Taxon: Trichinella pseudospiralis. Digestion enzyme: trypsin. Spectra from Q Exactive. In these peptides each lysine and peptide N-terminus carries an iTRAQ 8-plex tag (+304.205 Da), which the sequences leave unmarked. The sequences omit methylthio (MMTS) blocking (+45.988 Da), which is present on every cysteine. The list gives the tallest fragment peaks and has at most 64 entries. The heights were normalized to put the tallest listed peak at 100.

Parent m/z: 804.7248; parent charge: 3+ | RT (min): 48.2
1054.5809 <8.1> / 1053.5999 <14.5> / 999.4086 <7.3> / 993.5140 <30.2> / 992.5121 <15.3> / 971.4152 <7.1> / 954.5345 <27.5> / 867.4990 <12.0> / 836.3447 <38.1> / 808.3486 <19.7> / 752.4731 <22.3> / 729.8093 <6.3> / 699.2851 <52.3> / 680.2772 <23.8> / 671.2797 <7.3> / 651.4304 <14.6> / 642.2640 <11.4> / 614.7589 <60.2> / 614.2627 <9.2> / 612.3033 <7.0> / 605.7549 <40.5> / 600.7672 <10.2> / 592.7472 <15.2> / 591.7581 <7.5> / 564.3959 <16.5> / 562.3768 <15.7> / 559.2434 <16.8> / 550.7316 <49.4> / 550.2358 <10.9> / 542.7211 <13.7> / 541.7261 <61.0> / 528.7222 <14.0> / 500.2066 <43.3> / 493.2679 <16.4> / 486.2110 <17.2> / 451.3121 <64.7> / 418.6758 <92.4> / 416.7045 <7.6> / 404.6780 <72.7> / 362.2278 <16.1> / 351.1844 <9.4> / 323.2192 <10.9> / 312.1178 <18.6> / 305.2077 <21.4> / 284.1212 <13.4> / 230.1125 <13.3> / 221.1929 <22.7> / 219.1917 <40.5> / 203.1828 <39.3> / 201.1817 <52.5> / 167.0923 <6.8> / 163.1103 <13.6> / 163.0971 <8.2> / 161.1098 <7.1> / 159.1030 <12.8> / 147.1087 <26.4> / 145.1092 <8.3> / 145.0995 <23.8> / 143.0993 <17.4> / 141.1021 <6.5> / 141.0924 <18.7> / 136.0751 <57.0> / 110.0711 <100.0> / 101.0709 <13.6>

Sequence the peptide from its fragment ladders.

The precursor appears at m/z 804.7248 with charge 3+; its neutral mass is 2411.153 Da.

y series (read from the C-terminus; start 19.018, water plus a proton):
y1 451.3121: +432.2943 = K(+304.21)
y2 564.3959: +113.0838 = L/I
y3 651.4304: +87.0345 = S
y4 752.4731: +101.0427 = T
y5 867.4990: +115.0259 = D
y6 954.5345: +87.0355 = S
y7 1053.5999: +99.0654 = V
Intact peptide (MH+) less the final y ion: 1358.56 = a stretch that the mass alone does not identify

b-ion series, N-terminus onward, starting at 1.007 (a proton):
b1 362.2278: +361.2205 = G with the terminal +304.21
b2 493.2679: +131.0401 = M
b3 642.2640: +148.9961 = C(+45.99)
b4 699.2851: +57.0211 = G
b5 836.3447: +137.0596 = H
b6 999.4086: +163.0639 = Y

The complement of y 1053.5999 lies 360.16 from b 999.4086: a stretch that the mass alone does not identify

Sequence with mass gaps: GMCGHY[360.16]VSDTSLK. L stands for leucine or isoleucine, which have the same mass.

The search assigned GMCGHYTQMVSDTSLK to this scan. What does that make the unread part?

TQM weighs 360.147, for the gap of 360.16.
The peptide's calculated mass is 2411.157 Da.

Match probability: 99%
Annotated peaks:
H immonium: 110.07
b5++: 418.68
y1: 451.31
b7-H2O++: 541.73
b8++: 614.76
Y immonium: 136.08
b4: 699.29
b7++: 550.73
b6++: 500.21
b8-H2O++: 605.75
b5: 836.34
y6: 954.53
b9++: 680.28
y4: 752.47
intact tag: 305.21
a5: 808.35
y2: 564.40
b2: 493.27
b1: 362.23
y3: 651.43
y7: 1053.60
Q immonium: 101.07
internal TQ: 230.11
y5: 867.50
b3: 642.26
a3: 614.26
b6: 999.41
b9-H2O++: 671.28
a6: 971.42
b10++: 729.81